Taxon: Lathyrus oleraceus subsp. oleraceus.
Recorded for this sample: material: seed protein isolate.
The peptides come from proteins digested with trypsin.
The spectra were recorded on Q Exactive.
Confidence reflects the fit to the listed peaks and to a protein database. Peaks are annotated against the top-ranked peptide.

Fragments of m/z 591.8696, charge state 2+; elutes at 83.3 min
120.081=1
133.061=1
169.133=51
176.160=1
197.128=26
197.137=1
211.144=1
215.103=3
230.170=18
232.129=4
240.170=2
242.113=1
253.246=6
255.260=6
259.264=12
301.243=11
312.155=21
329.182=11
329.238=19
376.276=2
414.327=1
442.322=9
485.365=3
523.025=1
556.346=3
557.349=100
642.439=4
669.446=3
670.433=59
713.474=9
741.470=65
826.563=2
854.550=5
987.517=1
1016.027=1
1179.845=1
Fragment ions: y1 = 133.061, internal PV-CO = 169.133, internal PV = 197.128, internal IP = 211.144, y2-NH3 = 215.103, cleaved tag = 230.170, y2 = 232.129, a1 = 301.243, y3-NH3 = 312.155, y3 = 329.182, b1 = 329.238, a2 = 414.327, b2 = 442.322, b3 = 557.349, a4 = 642.439, b4 = 670.433, a5 = 713.474, b5 = 741.470, a6 = 826.563, b6 = 854.550
Possible identities:
#1 [TMT6plex]-VLDLAIPVN [99%]
Modifications: a TMT 6/10/11-plex tag on the N-terminus; Monoisotopic mass: 1181.7223 Da; Mass error: +2.0 ppm; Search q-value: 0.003; Order not fixed by the main ion series: none